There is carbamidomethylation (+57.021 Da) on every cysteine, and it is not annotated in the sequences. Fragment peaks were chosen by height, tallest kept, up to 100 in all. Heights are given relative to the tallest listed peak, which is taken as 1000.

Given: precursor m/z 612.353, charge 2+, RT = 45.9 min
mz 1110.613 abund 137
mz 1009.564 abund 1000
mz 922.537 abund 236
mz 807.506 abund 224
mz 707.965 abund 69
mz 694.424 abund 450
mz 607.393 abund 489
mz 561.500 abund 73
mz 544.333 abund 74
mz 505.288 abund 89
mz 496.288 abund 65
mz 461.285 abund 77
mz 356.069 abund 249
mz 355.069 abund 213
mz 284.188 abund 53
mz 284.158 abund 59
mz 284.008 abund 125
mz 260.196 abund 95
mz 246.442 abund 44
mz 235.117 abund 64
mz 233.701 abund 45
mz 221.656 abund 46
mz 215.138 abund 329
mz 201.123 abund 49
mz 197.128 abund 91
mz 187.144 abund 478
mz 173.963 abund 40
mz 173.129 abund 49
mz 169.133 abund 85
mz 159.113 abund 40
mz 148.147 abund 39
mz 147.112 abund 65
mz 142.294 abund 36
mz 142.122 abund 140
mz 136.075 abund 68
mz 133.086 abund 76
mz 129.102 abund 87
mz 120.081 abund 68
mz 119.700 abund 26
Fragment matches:
y1	147.11
y2	260.20
y5	607.39
y6	694.42
y7	807.51
y8	922.54
y9	1009.56
y9(2+)	505.29
y10	1110.61
b2	215.14
y1-H2O	129.10
b2-H2O	197.13
b3-H2O	284.16
a2	187.14
LS-CO internal	173.13
LS internal	201.12
PH internal	235.12
PHLL internal	461.29
Proposed peptide: LTSDLSPHLLK (confidence 99%)
Modified residues: none
Formula: C55H94N14O17
Bond coverage: 8 of 10
Source protein: Fibronectin type III domain-containing protein 11 (FNDC11, Q9BVV2)
Protein's organism: Homo sapiens
Neutral mass: 1222.691 Da

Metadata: The sample was obtained from Homo sapiens. Fragmentation used: HCD.